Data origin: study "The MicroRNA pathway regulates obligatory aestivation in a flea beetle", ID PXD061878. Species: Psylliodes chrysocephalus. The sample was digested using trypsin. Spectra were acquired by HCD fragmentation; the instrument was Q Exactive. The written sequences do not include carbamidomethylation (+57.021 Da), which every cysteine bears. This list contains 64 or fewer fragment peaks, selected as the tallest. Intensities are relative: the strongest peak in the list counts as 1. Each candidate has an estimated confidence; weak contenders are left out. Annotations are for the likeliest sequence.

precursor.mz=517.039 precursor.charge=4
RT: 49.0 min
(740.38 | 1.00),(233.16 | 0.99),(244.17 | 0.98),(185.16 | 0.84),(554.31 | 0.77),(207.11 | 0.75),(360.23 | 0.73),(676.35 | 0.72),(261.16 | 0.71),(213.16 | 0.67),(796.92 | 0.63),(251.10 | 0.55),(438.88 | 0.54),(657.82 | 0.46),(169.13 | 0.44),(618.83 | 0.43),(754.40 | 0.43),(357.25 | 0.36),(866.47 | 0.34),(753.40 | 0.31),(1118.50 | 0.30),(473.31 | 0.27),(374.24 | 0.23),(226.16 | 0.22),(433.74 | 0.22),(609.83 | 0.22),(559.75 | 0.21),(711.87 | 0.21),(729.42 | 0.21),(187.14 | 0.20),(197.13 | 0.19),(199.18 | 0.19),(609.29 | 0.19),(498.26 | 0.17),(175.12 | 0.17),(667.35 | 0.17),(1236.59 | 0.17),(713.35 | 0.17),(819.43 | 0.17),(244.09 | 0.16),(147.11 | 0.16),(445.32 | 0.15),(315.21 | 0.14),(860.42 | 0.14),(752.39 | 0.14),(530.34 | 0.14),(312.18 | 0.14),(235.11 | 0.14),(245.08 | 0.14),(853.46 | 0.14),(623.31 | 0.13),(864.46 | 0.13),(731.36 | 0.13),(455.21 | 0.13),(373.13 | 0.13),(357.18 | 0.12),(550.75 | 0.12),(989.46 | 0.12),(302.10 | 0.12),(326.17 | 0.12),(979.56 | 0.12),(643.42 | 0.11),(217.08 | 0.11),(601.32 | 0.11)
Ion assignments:
* 147.11 = y1
* 244.17 = y2
* 357.25 = y3
* 601.32 = y5
* 729.42 = y6
* 866.47 = y7
* 433.74 = y7++
* 979.56 = y8
* 554.31 = y10++
* 618.83 = y11++
* 676.35 = y12++
* 711.87 = y13++
* 740.38 = y14++
* 796.92 = y15++
* 853.46 = y16++
* 213.16 = b2
* 360.23 = b3
* 473.31 = b4
* 643.42 = b6
* 226.16 = y2-H2O
* 609.83 = y11-H2O++
* 185.16 = a2
* 445.32 = a4
* 217.08 = int. DE-CO
* 233.16 = int. LF-CO
* 244.09 = int. GAD
* 245.08 = int. DE
* 261.16 = int. LF
* 302.10 = int. DEG
* 326.17 = int. DLP
* 357.18 = int. LGAD
* 373.13 = int. GADE
* 374.24 = int. LFL
* 455.21 = int. EDLP
Proposed sequence: VLFLLGADEGAIHKEDLPK
Match confidence: very high
Modifications: none | Chemical formula: C95H153N23O28 | Calculated mass: 2064.1255 Da | Cleavages seen: 15 of 18 | From protein: NADH-ubiquinone oxidoreductase 75 kDa subunit, mitochondrial (PSYICH_LOCUS8781, A0A9P0D0V9) | Organism: Psylliodes chrysocephalus | Precursor neutral mass: 2064.127 Da